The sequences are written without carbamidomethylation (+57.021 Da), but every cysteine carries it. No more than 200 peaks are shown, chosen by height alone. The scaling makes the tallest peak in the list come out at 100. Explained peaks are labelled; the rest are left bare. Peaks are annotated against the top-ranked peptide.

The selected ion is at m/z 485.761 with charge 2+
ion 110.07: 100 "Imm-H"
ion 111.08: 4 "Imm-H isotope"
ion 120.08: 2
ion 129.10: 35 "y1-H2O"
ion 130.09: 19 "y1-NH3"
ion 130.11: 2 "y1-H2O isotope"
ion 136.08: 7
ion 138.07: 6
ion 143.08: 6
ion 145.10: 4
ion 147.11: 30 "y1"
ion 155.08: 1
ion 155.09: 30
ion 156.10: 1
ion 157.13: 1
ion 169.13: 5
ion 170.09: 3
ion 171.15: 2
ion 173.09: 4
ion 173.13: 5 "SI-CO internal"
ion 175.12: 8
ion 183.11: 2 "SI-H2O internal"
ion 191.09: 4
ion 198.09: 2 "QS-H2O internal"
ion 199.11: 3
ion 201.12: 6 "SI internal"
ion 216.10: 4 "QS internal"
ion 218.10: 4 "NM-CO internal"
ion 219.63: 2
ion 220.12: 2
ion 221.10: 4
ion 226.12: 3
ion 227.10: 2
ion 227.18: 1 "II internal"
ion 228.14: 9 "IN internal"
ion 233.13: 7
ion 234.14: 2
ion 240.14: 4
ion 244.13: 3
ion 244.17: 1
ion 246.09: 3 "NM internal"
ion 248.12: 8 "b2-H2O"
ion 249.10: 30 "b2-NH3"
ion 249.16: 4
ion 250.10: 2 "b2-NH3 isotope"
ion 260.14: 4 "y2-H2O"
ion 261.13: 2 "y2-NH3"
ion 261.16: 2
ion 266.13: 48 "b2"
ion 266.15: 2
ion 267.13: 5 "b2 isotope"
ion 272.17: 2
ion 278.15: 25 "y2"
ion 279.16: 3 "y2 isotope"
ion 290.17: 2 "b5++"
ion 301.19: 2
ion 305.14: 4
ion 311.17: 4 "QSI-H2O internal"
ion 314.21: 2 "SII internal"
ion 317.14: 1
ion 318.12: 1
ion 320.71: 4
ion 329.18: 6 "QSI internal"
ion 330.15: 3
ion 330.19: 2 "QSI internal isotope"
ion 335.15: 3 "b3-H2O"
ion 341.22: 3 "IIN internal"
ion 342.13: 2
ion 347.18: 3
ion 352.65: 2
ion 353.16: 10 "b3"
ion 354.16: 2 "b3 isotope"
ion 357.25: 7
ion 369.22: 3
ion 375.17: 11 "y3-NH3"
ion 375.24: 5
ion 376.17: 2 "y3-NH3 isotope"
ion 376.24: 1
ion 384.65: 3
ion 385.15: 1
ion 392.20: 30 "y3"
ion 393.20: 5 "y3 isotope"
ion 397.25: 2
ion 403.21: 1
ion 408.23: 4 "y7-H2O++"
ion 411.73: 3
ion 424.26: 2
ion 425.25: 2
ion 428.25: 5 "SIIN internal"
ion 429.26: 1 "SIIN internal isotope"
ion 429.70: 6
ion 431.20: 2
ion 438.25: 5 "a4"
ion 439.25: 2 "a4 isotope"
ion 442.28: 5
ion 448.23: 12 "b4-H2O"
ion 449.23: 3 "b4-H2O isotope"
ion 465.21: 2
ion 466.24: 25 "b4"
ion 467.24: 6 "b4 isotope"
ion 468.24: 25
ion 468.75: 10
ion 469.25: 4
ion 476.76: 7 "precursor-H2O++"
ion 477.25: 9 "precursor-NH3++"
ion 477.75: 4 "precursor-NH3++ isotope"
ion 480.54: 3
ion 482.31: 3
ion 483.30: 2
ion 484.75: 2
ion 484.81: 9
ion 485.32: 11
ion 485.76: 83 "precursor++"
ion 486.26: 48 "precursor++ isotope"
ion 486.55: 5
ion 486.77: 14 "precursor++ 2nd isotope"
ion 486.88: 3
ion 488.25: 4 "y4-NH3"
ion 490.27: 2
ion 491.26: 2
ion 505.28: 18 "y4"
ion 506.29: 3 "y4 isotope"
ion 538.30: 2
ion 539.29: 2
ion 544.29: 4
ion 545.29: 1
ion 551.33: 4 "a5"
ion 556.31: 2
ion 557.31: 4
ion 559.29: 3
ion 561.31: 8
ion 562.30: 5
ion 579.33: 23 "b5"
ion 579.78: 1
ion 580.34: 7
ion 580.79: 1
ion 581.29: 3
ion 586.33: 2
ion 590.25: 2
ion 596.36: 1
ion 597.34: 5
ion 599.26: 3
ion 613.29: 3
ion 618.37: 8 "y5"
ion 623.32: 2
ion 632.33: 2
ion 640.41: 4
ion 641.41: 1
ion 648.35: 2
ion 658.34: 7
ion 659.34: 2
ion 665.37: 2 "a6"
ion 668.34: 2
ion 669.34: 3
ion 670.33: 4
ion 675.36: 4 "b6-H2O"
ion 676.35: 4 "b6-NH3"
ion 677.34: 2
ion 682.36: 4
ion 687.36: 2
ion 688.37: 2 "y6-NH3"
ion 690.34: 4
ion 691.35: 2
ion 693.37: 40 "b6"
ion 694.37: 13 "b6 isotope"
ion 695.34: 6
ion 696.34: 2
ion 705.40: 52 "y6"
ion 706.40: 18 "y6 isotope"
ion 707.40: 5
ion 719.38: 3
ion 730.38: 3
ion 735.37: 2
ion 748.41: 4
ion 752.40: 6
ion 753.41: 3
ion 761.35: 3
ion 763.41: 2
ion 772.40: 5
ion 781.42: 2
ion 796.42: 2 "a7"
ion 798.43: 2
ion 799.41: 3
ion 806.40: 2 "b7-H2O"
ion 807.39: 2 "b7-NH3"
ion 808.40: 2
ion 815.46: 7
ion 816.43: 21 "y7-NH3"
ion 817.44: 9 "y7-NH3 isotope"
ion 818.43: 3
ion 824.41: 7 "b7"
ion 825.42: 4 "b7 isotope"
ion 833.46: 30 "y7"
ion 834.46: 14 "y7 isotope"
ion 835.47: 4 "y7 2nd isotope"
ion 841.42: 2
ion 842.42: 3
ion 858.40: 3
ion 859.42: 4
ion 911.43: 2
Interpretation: HQSIINMK (99%)
Elemental formula: C41H71N13O12S
Matched intensity: 68%
Protein match: Cyclin-dependent kinase 13 (CDK13, Q14004)
Residues: 761-768
Measured neutral mass: 969.507 Da
Order taken from the database: none

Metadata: Species of origin: Homo sapiens. Fragmentation type: HCD.